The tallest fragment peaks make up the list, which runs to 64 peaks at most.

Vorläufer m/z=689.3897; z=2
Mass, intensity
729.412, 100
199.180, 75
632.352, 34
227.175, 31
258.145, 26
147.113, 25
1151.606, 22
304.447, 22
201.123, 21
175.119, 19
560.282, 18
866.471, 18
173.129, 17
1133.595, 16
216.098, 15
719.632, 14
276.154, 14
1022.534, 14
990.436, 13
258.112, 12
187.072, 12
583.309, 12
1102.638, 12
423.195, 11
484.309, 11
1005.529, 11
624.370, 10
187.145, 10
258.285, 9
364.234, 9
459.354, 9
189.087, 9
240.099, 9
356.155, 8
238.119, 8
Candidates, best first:
  LIEGVHPGSLVEK | 0.99
PTMs: none
Formula: C62H104N16O19
Monoisotopic mass: 1376.7664 Da
Error: -1.1 ppm
Matched intensity: 67%
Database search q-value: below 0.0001
Species: Homo sapiens
Precursor neutral mass: 1376.765 Da
Residues the ladder does not order: E3-V5, G8-V11
Peak labels: 147.11 -> y1 | 173.13 -> internal SL-CO | 187.07 -> internal EG | 199.18 -> a2 | 201.12 -> internal SL | 227.18 -> b2 | 258.15 -> y2-H2O | 276.15 -> y2 | 423.20 -> internal EGVH | 583.31 -> internal PGSLVE | 632.35 -> y6 | 729.41 -> y7 | 866.47 -> y8 | 1005.53 -> y10-NH3 | 1102.64 -> b11 | 1133.60 -> y11-H2O | 1151.61 -> y11

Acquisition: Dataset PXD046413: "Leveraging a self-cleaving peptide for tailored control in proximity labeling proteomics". Species of origin: Homo sapiens. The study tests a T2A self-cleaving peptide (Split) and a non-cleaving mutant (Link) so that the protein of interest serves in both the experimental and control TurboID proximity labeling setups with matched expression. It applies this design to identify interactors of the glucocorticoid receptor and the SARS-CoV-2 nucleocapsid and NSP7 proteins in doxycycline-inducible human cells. Sample conditions: material: cells; extract: streptavidin pull-down of biotinylated proteins. The peptides come from proteins digested with trypsin. Measurements were performed with Q Exactive HF as the instrument. The peak lists were processed by MaxQuant, which moves fragments of known charge to their 1+ m/z.